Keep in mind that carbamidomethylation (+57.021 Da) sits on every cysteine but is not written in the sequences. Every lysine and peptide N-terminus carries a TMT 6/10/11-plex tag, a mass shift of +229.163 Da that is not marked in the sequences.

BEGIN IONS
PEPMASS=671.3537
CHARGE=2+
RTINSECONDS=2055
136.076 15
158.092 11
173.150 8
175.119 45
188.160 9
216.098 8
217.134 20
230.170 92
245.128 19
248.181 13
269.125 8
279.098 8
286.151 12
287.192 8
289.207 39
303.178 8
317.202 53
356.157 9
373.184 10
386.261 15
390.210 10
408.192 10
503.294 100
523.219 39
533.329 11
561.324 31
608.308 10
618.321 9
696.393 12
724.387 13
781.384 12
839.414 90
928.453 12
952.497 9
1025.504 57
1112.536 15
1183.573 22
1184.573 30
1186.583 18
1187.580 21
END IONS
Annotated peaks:
| m/z | ion |
|---|---|
| 136.076 | imm. Y |
| 158.092 | y_1-NH3+ |
| 175.119 | y_1+ |
| 216.098 | int. SQ |
| 217.134 | int. PF-CO |
| 230.170 | tag ion |
| 245.128 | int. PF |
| 279.098 | int. YD |
| 286.151 | y_2-NH3+ |
| 289.207 | a_1+ |
| 303.178 | y_2+ |
| 317.202 | b_1+ |
| 373.184 | y_3-NH3+ |
| 386.261 | a_2+ |
| 390.210 | y_3+ |
| 408.192 | int. PFY |
| 503.294 | y_4+ |
| 523.219 | int. PFYD |
| 533.329 | a_3+ |
| 561.324 | b_3+ |
| 618.321 | y_5+ |
| 696.393 | a_4+ |
| 724.387 | b_4+ |
| 781.384 | y_6+ |
| 839.414 | b_5+ |
| 928.453 | y_7+ |
| 952.497 | b_6+ |
| 1025.504 | y_8+ |
Matches: {"SPFYDLSQR": "99%"}
Formula: C58[13C]4H93N14[15N]O18; Share of listed intensity explained: 82%; Bond coverage: 8 of 8; Residues whose order the peaks leave open: none

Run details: The sample is from Rattus norvegicus. Conditions of this sample: material: whole brain. The protease here was trypsin. Setup: Orbitrap Fusion, HCD.